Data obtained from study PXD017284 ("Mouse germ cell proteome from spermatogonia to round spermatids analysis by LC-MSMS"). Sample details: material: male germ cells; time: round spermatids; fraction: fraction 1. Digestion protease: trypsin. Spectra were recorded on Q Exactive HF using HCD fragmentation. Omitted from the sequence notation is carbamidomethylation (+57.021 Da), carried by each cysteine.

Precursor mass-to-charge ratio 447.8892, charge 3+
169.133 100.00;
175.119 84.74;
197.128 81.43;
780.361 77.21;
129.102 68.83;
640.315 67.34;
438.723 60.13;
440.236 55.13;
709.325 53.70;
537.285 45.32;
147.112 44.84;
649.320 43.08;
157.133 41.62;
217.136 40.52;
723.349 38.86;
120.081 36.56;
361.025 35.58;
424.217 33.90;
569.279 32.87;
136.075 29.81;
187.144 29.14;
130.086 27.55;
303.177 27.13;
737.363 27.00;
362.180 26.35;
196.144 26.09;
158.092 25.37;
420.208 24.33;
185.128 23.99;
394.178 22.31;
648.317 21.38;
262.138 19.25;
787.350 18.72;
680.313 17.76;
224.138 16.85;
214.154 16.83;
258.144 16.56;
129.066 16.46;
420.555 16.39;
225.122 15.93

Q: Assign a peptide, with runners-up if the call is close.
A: QLEALM[Oxidation]AEHQR
Probability: 0.99

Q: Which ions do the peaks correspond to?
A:
m/z 175.119: y1 +R
m/z 303.177: y2 +Q
m/z 440.236: y3 +H
m/z 569.279: y4 +E
m/z 640.315: y5 +A
m/z 787.350: y6 +M[Oxidation]
m/z 394.178: y6^2
m/z 158.092: y1-NH3
m/z 723.349: y6-CH4SO
m/z 362.180: y6-CH4SO^2
m/z 224.138: b2-H2O
m/z 225.122: b2-NH3
m/z 424.217: b4-H2O
m/z 214.154: a2

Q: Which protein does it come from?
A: Pericentriolar material 1 protein (Pcm1, Q9R0L6), residues 840 to 850.